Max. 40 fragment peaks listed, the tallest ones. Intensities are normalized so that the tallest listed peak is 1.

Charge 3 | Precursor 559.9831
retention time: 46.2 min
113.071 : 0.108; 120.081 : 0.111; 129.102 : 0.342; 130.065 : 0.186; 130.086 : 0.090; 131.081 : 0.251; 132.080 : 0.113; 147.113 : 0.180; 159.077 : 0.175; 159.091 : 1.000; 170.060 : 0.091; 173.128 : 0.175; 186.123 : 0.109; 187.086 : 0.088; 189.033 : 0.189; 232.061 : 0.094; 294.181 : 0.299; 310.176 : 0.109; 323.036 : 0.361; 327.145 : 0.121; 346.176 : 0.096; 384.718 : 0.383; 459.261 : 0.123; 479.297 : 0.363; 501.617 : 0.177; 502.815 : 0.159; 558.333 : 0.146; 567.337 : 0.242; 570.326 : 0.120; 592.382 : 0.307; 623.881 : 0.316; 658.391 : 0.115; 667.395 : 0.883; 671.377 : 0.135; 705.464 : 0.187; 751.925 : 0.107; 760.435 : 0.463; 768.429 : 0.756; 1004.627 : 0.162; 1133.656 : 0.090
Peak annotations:
ion	m/z
y1+	147.11
y2+	294.18
y4+	479.30
y5+	592.38
y6+	705.46
y9+	1004.63
y9++	502.82
y10+	1133.66
y10++	567.34
y11++	623.88
y12++	667.40
y13++	760.44
b2+	159.08
y1-H2O+	129.10
y1-NH3+	130.09
y10-H2O++	558.33
y12-H2O++	658.39
y13-NH3++	751.93
b3-H2O+	327.15
a2+	131.08
int GK	186.12
Imm-F	120.08
Imm-W	159.09
Match: GTWSLEGNKLIGKFK
Assignment confidence: 0.99
Monoisotopic mass: 1676.9250 Da; Cleavages seen: 10 of 14; Measured neutral mass: 1676.927 Da

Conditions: The sample under study is from Homo sapiens. Proteolysis was carried out with trypsin. The fragments were produced by HCD.